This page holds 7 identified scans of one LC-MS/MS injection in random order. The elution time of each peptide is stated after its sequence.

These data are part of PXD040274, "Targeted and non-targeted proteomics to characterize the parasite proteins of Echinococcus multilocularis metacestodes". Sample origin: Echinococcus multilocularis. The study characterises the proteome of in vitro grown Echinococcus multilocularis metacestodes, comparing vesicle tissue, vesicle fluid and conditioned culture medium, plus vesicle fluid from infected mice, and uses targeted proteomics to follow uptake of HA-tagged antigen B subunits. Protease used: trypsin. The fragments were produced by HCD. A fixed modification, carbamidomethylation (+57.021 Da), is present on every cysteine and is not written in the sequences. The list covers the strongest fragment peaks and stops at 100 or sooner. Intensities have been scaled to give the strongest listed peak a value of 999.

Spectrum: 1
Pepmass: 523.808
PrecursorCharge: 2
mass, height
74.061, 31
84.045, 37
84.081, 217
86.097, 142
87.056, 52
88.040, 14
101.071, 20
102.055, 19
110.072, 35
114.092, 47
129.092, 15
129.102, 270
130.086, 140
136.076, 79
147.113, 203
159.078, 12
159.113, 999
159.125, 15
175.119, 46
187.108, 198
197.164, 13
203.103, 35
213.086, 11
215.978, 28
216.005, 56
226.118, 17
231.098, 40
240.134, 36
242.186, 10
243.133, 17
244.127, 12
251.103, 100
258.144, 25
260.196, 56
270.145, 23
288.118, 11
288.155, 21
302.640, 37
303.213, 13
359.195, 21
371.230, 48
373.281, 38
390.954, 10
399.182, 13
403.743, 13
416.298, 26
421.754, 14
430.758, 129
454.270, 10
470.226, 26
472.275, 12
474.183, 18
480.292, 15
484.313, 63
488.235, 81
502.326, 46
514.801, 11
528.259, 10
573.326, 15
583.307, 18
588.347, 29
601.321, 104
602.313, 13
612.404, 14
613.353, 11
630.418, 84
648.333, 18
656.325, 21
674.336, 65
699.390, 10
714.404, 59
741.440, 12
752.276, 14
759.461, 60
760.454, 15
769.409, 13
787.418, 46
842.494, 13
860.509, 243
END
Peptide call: SVTEKEILK
Assignment confidence: confident
Could also be: -
Fragment annotation:
y(1) 147.113
y(2) 260.196
y(3) 373.281
y(4) 502.326
y(5) 630.418
y(6) 759.461
y(7) 860.509
y(7)++ 430.758
y(8)++ 480.292
b(2) 187.108
b(3) 288.155
b(6) 674.336
b(7) 787.418
y(1)-H2O 129.102
y(1)-NH3 130.086
y(2)-H2O 242.186
y(4)-H2O 484.313
y(5)-H2O 612.404
y(6)-H2O++ 371.230
y(7)-H2O 842.494
y(7)-H2O++ 421.754
b(3)-H2O 270.145
b(6)-H2O 656.325
b(7)-H2O 769.409
a(2) 159.113
precursor-H2O++ 514.801
int(TE-CO) 203.103
int(TE-H2O) 213.086
int(TE) 231.098
int(EK-H2O) 240.134
int(EI) 243.133
int(EK) 258.144
int(TEK) 359.195
int(TEKE) 488.235
T immonium 74.061
E-H2O immonium 84.045
K-NH3 immonium 84.081
L/I immonium 86.097
E immonium 102.055
RT: 17.9 min

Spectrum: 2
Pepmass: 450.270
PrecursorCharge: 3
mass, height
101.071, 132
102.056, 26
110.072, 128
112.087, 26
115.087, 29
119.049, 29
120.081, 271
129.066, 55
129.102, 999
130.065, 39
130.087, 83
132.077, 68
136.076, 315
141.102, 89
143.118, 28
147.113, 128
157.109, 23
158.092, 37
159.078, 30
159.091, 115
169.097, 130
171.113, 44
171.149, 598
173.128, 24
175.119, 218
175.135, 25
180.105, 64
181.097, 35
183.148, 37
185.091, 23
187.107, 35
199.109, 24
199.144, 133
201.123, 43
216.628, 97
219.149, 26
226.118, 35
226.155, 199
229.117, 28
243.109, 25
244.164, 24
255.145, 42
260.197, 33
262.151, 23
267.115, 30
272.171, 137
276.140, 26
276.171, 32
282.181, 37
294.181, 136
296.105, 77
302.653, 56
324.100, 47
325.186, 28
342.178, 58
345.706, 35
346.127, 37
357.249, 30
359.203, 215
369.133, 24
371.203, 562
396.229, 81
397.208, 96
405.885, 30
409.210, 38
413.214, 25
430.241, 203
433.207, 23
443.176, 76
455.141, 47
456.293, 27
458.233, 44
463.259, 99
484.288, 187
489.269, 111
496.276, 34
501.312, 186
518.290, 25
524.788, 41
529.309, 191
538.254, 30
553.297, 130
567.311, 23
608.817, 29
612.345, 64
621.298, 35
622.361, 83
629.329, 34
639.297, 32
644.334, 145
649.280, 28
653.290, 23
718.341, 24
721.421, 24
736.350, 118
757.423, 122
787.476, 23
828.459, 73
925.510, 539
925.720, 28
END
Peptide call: VVPKPALDVAPSR
Assignment confidence: confident
Could also be: -
Fragment annotation:
y(1) 175.119
y(2) 262.151
y(3) 359.203
y(3)++ 180.105
y(4) 430.241
y(5) 529.309
y(6) 644.334
y(7) 757.423
y(8) 828.459
y(9) 925.510
y(9)++ 463.259
b(2) 199.144
y(1)-H2O 157.109
y(1)-NH3 158.092
y(3)-NH3 342.178
y(4)-NH3 413.214
a(2) 171.149
int(PAL) 282.181
int(PALD) 397.208
int(PALDV) 496.276
int(PALDVA) 567.311
int(PKPALD) 622.361
R-NH3 immonium 112.087
RT: 23.4 min

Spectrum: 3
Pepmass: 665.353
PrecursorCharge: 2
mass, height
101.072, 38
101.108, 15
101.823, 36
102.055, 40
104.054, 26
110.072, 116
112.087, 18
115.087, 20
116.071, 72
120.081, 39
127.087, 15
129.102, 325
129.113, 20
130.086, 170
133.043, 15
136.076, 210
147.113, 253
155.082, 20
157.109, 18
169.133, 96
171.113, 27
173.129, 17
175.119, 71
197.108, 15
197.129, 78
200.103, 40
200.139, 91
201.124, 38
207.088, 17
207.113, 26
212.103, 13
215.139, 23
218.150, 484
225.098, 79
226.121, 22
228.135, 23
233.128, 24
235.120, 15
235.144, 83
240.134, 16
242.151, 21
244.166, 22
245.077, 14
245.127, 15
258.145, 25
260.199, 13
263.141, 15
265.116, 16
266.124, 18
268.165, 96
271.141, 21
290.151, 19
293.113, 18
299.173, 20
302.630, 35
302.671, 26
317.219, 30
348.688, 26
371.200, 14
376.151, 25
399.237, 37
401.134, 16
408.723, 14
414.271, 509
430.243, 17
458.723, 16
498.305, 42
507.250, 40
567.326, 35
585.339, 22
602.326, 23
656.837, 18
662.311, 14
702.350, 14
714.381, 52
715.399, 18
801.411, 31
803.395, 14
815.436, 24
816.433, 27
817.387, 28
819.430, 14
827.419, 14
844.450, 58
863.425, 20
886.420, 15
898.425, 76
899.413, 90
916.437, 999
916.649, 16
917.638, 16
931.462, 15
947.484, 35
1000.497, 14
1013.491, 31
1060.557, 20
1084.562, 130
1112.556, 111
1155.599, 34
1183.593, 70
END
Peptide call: RLEVSESDPVAK
Assignment confidence: confident
Could also be: -
Fragment annotation:
y(1) 147.113
y(2) 218.150
y(3) 317.219
y(4) 414.271
b(3) 399.237
b(4) 498.305
b(5) 585.339
b(6) 714.381
b(7) 801.411
b(8) 916.437
b(8)++ 458.723
b(9) 1013.491
b(9)++ 507.250
b(10) 1112.556
b(11) 1183.593
y(1)-H2O 129.102
y(1)-NH3 130.086
y(2)-H2O 200.139
y(2)-NH3 201.124
y(11)-H2O 1155.599
b(5)-H2O 567.326
b(6)-H2O++ 348.688
b(8)-H2O 898.425
b(8)-NH3 899.413
a(1) 129.113
a(10) 1084.562
precursor-NH3++ 656.837
int(PV-CO) 169.133
int(VA) 171.113
int(PV) 197.129
int(PVA) 268.165
K immonium 101.108
E immonium 102.055
R-NH3 immonium 112.087
RT: 19.3 min

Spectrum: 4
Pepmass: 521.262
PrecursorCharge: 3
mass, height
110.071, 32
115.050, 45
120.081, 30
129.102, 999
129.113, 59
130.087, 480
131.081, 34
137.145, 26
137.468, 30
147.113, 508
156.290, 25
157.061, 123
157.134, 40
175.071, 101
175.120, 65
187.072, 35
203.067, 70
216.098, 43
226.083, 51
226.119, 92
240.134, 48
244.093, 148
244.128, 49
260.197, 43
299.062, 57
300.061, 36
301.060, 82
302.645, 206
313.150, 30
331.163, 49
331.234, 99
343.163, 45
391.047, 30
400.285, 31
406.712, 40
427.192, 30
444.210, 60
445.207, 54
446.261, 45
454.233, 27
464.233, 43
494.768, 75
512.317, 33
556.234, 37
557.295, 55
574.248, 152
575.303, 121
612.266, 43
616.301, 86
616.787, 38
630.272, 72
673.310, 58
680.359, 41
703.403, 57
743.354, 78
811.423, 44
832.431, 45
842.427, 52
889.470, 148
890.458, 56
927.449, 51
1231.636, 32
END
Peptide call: SDKNEVGEKEDAIK
Assignment confidence: confident
Could also be: -
Fragment annotation:
y(1) 147.113
y(2) 260.197
y(3) 331.234
y(4) 446.261
y(5) 575.303
y(6) 703.403
y(7) 832.431
y(8) 889.470
y(9)++ 494.768
y(11) 1231.636
y(11)++ 616.301
y(12)++ 680.359
b(2) 203.067
b(3) 331.163
b(4) 445.207
b(5) 574.248
b(6) 673.310
y(1)-H2O 129.102
y(1)-NH3 130.087
y(5)-H2O 557.295
b(3)-H2O 313.150
b(4)-H2O 427.192
b(5)-H2O 556.234
a(2) 175.071
int(GE) 187.072
int(NE-CO) 216.098
int(NE-H2O) 226.083
int(NE) 244.093
int(DK) 244.128
int(NEV) 343.163
int(GEKE) 444.210
RT: 14.7 min

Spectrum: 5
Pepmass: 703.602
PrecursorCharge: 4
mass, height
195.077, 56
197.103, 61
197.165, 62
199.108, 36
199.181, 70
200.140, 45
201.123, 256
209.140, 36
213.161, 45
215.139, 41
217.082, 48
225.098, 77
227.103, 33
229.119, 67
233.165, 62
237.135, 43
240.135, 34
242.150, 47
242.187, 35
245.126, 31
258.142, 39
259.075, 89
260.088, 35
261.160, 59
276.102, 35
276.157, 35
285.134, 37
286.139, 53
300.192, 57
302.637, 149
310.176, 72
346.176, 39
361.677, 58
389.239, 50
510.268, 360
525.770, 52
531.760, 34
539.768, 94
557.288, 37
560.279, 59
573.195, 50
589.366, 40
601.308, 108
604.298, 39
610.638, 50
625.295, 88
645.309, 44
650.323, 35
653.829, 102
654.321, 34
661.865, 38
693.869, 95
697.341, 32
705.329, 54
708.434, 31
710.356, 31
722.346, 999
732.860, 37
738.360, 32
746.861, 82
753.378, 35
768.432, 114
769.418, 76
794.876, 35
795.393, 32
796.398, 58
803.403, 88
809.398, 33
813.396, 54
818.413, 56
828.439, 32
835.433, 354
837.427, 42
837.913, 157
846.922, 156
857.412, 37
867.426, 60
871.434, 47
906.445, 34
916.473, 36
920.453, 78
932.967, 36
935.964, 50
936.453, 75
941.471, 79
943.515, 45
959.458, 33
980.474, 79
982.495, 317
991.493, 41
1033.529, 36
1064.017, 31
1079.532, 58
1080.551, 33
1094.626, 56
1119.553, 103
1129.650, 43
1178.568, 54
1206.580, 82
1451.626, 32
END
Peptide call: KLDAEQGAQHVEWLSHFLPDTFSR
Assignment confidence: confident
Could also be: -
Fragment annotation:
y(4) 510.268
y(5) 625.295
y(6) 722.346
y(6)++ 361.677
y(7) 835.433
y(8) 982.495
y(9) 1119.553
y(9)++ 560.279
y(10) 1206.580
y(12)++ 753.378
y(14)++ 867.426
y(15)++ 935.964
y(18)++ 1064.017
y(20)+++ 795.393
y(22)+++ 857.412
b(2) 242.187
b(5) 557.288
b(8) 813.396
b(9) 941.471
b(10)++ 539.768
b(12)++ 653.829
b(13)++ 746.861
b(14)++ 803.403
b(15)++ 846.922
b(16)+++ 610.638
b(18)+++ 697.341
y(2)-NH3 245.126
y(6)-NH3 705.329
y(7)-NH3 818.413
y(13)-NH3++ 809.398
y(16)-NH3++ 991.493
b(8)-NH3 796.398
b(12)-NH3++ 645.309
b(13)-NH3++ 738.360
b(14)-NH3++ 794.876
b(15)-H2O++ 837.913
b(16)-H2O++ 906.445
b(17)-NH3++ 980.474
int(SH-CO) 197.103
int(LS) 201.123
int(HV-CO) 209.140
int(DT) 217.082
int(SH) 225.098
int(LD) 229.119
int(FL-CO) 233.165
int(HV) 237.135
int(FL) 261.160
int(HF) 285.134
RT: 40.7 min

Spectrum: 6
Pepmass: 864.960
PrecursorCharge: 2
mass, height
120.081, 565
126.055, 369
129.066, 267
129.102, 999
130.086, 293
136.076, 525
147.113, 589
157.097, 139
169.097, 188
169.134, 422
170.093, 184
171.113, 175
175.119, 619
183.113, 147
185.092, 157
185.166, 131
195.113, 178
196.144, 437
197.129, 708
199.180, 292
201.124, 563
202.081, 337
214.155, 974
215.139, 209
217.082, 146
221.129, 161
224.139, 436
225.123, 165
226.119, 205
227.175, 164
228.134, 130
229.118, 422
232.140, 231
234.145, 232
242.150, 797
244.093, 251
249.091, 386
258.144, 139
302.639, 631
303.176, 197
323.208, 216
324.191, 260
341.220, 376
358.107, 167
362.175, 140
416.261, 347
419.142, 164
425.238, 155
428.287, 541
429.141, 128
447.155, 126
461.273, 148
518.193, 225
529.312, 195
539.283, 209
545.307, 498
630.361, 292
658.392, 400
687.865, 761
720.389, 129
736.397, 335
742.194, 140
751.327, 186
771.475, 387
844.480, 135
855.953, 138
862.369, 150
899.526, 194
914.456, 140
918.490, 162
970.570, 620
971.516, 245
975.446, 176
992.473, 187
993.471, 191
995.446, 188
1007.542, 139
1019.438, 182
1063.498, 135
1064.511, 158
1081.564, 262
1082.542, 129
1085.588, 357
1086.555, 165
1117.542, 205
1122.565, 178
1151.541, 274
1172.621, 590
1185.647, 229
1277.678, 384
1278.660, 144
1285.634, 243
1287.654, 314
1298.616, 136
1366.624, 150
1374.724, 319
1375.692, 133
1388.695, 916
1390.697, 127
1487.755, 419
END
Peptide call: QLVTDSDAQIIELQR
Assignment confidence: confident
Could also be: -
Fragment annotation:
y(1) 175.119
y(2) 303.176
y(3) 416.261
y(4) 545.307
y(5) 658.392
y(6) 771.475
y(7) 899.526
y(8) 970.570
y(9) 1085.588
y(10) 1172.621
y(11) 1287.654
y(12) 1388.695
y(13) 1487.755
b(2) 242.150
b(3) 341.220
b(2)-H2O 224.139
b(2)-NH3 225.123
b(3)-H2O 323.208
b(3)-NH3 324.191
b(4)-NH3 425.238
b(5)-H2O 539.283
a(2) 214.155
precursor-H2O++ 855.953
int(TDSD) 419.142
RT: 33.2 min

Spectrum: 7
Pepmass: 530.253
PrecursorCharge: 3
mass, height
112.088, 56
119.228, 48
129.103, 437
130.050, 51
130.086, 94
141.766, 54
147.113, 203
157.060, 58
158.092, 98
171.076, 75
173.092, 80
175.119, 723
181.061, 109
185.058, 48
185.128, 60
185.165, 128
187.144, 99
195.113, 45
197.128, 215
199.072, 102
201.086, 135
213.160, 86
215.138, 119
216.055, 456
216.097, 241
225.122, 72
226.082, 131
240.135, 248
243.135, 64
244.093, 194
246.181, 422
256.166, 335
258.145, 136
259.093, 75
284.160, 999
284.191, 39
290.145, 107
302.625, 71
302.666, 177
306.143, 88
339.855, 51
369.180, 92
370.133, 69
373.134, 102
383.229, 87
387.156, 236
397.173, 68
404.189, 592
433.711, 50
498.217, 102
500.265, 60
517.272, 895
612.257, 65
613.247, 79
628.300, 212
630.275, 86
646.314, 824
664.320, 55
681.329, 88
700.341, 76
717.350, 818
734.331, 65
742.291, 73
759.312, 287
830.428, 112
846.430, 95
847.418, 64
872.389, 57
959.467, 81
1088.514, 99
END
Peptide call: NEEKEELAELNDR
Assignment confidence: confident
Could also be: -
Fragment annotation:
y(1) 175.119
y(2) 290.145
y(3) 404.189
y(4) 517.272
y(5) 646.314
y(6) 717.350
y(7) 830.428
y(8) 959.467
y(9) 1088.514
b(2) 244.093
b(3) 373.134
b(5) 630.275
b(6) 759.312
b(7) 872.389
y(1)-NH3 158.092
y(3)-NH3 387.156
y(5)-H2O 628.300
y(11)-H2O++ 664.320
b(2)-H2O 226.082
b(5)-H2O 612.257
b(5)-NH3 613.247
b(6)-NH3 742.291
a(2) 216.097
int(AE-CO) 173.092
int(LA) 185.128
int(AE) 201.086
int(EL-CO) 215.138
int(EL-H2O) 225.122
int(EK-H2O) 240.135
int(EL) 243.135
int(EK) 258.145
int(EE) 259.093
R-NH3 immonium 112.088
RT: 22.0 min